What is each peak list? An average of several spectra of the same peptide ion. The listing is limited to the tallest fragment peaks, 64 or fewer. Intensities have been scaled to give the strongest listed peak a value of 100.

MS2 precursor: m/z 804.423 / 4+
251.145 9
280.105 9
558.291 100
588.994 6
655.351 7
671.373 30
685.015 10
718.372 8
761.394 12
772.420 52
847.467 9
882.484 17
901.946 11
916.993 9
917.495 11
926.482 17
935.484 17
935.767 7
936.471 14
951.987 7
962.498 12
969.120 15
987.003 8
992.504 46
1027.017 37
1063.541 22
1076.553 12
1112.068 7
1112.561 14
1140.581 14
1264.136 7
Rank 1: LHPPVPLLLPHYSLDAC[+57.0215]EVAGYTIPANTR (0.90)
PTMs: carbamidomethylation on C17
Molecular formula: C147H228N38O41S
Share of listed intensity explained: 72%
Backbone bonds with an ion: 10 of 28
Species: Zea mays
Peak assignments:
- 558.29: y5
- 671.37: y6
- 772.42: y7
- 935.48: y8
- 992.50: y9
- 1063.54: y10
- 251.15: b2
- 882.48: b16^2
- 962.50: b17^2
- 1027.02: b18^2
- 685.02: b18^3
- 1076.55: b19^2
- 1112.07: b20^2
- 1140.58: b21^2
- 1112.56: b20^2 13C

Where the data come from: Species of origin: Zea mays. The technique used to fragment the peptides was CID.